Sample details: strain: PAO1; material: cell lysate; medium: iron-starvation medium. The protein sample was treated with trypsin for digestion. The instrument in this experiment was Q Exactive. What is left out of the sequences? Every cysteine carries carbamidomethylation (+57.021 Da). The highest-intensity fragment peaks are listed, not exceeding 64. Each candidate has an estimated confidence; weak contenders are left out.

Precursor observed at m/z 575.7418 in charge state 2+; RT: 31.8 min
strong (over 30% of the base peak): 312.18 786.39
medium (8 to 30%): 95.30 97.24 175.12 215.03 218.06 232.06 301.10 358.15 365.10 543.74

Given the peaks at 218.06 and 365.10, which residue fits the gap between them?
Between the peaks lies a gap of 147.04, matching methionine (M) with oxidation, for which the residue mass is 147.04.

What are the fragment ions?
175.12 [y1], 312.18 [y2], 786.39 [y6], 218.06 [b2], 365.10 [b3], 301.10 [b3-CH4SO], 543.74 [parent-CH4SO++]

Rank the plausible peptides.
CGM(ox)PYVDHR 0.99